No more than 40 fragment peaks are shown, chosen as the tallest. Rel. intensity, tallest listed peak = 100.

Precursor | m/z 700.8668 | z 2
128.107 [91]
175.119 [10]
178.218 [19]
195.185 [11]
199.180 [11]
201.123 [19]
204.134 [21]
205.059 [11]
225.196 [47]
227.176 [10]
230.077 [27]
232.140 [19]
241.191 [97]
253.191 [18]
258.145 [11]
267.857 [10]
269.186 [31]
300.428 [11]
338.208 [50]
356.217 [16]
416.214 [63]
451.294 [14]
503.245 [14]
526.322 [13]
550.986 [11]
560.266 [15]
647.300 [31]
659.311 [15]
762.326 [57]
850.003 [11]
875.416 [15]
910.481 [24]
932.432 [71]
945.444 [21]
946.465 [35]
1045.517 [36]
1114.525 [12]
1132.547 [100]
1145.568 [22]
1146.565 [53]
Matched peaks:
y2 +GK	204.134
y4 +PD	416.214
y5 +S	503.245
y6 +G	560.266
y7 +S	647.300
y8 +D	762.326
y9 +I	875.416
y10 +G	932.432
y11 +L	1045.517
y12 +S	1132.547
b2 +(+42.01)-LI	269.186
b3 +S	356.217
b5 +LG	526.322
b3-H2O	338.208
b4-H2O	451.294
a1	128.107
a2	241.191
internal IS	201.123
internal SLG	258.145
Putative IDs:
1) (+42.01)-LISLGIDSGSPDGK (probable)
Mods: acetylation on the N-terminus
Theoretical neutral mass: 1399.7195 Da
Mass error: -0.3 ppm
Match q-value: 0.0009
Protein match: Secretion system C-terminal sorting domain-containing protein (Fjoh_1188, A5FKP5)
Protein's organism: Flavobacterium johnsoniae
Stretches of unproven order: L1-I2, P11-D12, G13-K14

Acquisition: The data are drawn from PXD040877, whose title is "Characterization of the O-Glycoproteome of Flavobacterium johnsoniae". Organism(s): Flavobacterium johnsoniae UW101. The sample: strain: UW101; extract: SDS-PAGE gel bands, trypsin digest. Proteolysis was carried out with trypsin. Acquisition was done on Orbitrap Fusion Lumos.